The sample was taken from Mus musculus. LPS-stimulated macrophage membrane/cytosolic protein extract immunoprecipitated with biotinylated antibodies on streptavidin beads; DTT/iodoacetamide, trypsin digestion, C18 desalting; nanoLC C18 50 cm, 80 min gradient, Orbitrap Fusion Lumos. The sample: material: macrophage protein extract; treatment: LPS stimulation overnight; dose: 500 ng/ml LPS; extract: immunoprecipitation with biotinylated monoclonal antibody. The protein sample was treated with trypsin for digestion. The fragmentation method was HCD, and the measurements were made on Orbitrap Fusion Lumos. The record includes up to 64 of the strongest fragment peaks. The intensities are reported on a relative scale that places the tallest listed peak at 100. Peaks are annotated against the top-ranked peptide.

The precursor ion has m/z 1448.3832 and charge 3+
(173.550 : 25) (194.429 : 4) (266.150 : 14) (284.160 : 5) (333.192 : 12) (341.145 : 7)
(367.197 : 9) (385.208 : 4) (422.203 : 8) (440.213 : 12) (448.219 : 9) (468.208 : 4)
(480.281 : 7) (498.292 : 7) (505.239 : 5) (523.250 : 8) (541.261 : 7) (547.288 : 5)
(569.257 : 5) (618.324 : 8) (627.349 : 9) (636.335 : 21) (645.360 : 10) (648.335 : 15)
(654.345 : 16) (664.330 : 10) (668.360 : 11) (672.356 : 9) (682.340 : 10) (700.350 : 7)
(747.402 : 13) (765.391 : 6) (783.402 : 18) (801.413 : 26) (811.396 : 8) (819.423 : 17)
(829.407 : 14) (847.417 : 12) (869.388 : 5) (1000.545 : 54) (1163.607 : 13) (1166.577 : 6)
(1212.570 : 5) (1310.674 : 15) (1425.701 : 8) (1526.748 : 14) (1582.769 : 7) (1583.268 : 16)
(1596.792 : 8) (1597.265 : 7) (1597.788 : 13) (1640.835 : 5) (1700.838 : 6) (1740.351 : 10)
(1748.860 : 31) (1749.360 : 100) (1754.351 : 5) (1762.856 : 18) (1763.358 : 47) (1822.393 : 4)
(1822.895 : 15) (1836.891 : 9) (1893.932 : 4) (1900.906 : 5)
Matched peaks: none
Likeliest peptide: unassigned